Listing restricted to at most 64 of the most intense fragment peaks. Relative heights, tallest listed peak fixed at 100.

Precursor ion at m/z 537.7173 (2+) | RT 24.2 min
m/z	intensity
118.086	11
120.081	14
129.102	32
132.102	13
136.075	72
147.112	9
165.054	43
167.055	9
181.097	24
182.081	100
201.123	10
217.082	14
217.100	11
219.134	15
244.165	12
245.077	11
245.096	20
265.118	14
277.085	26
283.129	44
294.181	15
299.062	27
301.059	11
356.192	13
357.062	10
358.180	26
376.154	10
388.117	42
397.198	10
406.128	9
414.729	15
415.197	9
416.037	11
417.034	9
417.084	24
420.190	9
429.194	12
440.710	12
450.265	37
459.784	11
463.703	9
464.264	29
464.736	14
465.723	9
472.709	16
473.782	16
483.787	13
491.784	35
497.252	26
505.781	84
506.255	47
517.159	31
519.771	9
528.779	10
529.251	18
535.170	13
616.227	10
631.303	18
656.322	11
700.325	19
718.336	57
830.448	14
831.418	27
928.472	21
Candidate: EEM[Oxidation]EVGTTY (99%)
Precursor mass error: -2.1 ppm
Backbone bonds with an ion: 4 of 8
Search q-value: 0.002
Source protein: DNA mismatch repair protein Msh6 (MSH6, P52701)
Residues: 206-214
Neutral mass: 1073.420 Da
Residues the ladder does not order: E1-M3, V5-T7
Labelled peaks:
182.08  y1
136.08  Y immonium
283.13  y2
388.12  b3-H2O
517.16  b4-H2O
265.12  y2-H2O
535.17  b4
376.15  internal M[Oxidation]EV
616.23  b5-H2O
406.13  b3

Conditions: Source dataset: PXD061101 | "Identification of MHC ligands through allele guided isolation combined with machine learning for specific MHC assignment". The sample originates from Homo sapiens. Experimental condition: strain: LP-1; material: cell line MHC class I immunopeptides; extract: 20% acetonitrile C18 elution. Peptides analyzed as is, no protease digest. Instrument: Q Exactive (fragmentation by HCD).